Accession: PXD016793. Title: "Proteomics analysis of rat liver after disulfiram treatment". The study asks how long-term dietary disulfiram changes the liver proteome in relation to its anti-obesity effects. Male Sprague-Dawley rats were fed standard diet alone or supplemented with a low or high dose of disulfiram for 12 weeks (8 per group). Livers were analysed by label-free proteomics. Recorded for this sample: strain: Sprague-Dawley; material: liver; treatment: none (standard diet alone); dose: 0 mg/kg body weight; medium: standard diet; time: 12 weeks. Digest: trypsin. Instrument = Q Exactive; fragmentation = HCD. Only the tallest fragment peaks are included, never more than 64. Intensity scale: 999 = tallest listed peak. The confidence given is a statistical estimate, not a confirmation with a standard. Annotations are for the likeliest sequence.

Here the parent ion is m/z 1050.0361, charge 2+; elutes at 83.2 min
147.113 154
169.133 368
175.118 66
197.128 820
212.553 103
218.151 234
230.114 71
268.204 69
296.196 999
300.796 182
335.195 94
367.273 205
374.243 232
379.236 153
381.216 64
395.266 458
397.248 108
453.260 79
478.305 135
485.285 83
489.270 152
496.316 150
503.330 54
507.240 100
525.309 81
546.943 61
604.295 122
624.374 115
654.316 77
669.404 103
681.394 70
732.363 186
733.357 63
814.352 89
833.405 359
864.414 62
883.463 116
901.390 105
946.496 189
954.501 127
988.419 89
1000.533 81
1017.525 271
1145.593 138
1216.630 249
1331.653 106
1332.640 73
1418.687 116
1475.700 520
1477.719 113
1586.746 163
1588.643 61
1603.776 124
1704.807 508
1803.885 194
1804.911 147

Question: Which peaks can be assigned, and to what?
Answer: 147.113 y1, 218.151 y2, 374.243 y4, 489.270 y5, 604.295 y6, 732.363 y7, 833.405 y8, 946.496 y9, 1017.525 y10, 1145.593 y11, 1216.630 y12, 1331.653 y13, 1418.687 y14, 1475.700 y15, 1603.776 y16, 1704.807 y17, 1803.885 y18, 197.128 b2, 296.196 b3, 395.266 b4, 496.316 b5, 624.374 b6, 681.394 b7, 883.463 b9, 954.501 b10, 1586.746 y16-17, 478.305 b5-18, 169.133 a2, 268.204 a3, 367.273 a4, 230.114 internal TQ, 397.248 internal PVVT, 525.309 internal PVVTQ

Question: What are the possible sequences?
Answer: VPVVTQGSDAQALTQDDGVAK
How sure: confident, 99%

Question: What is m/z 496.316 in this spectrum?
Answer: The peak at m/z 496.316 is the ion b5, which here means the first 5 residues (VPVVT), charge 1+.

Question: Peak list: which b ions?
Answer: b2, b3, b4, b5, b6, b7, b9 and b10.

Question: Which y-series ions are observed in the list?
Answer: y1, y2, y4, y5, y6, y7, y8, y9, y10, y11, y12, y13, y14, y15, y16, y17 and y18.

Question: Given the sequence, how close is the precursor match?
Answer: The mass error is +1.6 ppm, as the calculated m/z is 1050.0344.